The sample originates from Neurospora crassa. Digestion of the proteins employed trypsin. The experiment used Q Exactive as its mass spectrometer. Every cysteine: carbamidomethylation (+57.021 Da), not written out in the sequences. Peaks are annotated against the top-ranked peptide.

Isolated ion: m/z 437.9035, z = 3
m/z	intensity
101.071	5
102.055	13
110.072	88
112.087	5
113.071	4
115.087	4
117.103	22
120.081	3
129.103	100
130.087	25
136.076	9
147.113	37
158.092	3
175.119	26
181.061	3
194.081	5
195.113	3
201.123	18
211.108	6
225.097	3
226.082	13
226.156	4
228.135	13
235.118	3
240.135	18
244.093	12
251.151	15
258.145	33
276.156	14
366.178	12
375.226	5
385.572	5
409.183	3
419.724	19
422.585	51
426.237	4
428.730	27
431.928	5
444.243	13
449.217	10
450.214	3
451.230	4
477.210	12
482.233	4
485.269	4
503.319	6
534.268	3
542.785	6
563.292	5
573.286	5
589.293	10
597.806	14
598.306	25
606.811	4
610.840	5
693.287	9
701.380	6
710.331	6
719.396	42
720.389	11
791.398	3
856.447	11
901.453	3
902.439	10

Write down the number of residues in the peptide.
It contains 11 residues.

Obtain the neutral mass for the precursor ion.
By the relation M = (m/z − 1.00728) × 3, M is 1310.689 Da.

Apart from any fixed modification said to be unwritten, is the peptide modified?
No.

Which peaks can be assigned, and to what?
147.113 [y1 +K]; 276.156 [y2 +E]; 375.226 [y3 +V]; 503.319 [y4 +K]; 719.396 [y6 +SE]; 856.447 [y7 +H]; 428.730 [y7^2]; 485.269 [y8^2 +I]; 542.785 [y9^2 +D]; 606.811 [y10^2 +Q]; 228.135 [b2 +VQ]; 129.103 [y1-H2O]; 130.087 [y1-NH3]; 258.145 [y2-H2O]; 701.380 [y6-H2O]; 419.724 [y7-H2O^2]; 534.268 [y9-NH3^2]; 597.806 [y10-H2O^2]; 598.306 [y10-NH3^2]; 211.108 [b2-NH3]; 225.097 [internal HS]; 244.093 [internal QD]; 251.151 [internal IH]; 366.178 [internal DIH]; 444.243 [internal SEKV]; 482.233 [internal HSEK]; 101.071 [Q immonium]; 102.055 [E immonium]; 110.072 [H immonium]

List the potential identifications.
1. VQDIHSEKVEK | 0.99